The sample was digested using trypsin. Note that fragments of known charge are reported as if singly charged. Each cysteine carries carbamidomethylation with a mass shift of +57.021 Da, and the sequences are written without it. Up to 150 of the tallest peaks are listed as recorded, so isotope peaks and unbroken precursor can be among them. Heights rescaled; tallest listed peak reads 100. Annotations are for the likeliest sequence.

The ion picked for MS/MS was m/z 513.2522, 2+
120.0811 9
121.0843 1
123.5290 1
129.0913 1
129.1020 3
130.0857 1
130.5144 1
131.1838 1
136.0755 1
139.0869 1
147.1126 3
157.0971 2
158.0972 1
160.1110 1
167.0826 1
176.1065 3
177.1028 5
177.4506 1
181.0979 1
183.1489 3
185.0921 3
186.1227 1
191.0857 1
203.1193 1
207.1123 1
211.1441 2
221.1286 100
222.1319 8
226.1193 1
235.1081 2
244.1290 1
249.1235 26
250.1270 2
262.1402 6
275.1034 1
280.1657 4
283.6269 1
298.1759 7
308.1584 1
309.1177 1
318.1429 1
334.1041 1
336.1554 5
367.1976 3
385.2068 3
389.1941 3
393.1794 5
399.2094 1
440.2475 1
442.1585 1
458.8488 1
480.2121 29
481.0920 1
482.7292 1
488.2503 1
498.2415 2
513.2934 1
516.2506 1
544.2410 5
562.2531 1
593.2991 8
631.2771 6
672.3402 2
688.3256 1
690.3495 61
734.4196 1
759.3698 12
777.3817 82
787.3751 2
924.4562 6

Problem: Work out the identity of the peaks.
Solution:
147.11,y1 +K
262.14,y2 +D
393.18,y3 +M
480.21,y4 +S
593.30,y5 +I
690.35,y6 +P
777.38,y7 +S
389.19,y7++
924.46,y8 +F
249.12,b2 +TF
336.16,b3 +S
129.10,y1-H2O
130.09,y1-NH3
244.13,y2-H2O
672.34,y6-H2O
759.37,y7-H2O
318.14,b3-H2O
221.13,a2
308.16,a3
157.10,SP-CO internal
167.08,SP-H2O internal
183.15,PI-CO internal
185.09,SP internal
207.11,FS-CO internal
211.14,PI internal
235.11,FS internal
280.17,SPI-H2O internal
298.18,SPI internal
334.10,SMD internal
385.21,SPIS internal
544.24,PISMD internal
120.08,imm(F)
121.08,imm(F) M+1
222.13,a2 M+1
250.13,b2 M+1

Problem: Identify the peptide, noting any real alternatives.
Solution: TFSPISMDK
Confidence: 0.99

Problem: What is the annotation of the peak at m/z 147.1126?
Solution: m/z 147.1126: y1, the last residue (K), charge 1+.

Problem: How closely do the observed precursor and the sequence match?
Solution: The mass error is -0.1 ppm, as the calculated m/z is 513.2522.

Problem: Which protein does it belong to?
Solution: Septin-interacting protein 1 isoform X1 (LOC113499150, A0A7E5W442, Trichoplusia ni), residues 760 to 768.

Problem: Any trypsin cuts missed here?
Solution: None were missed.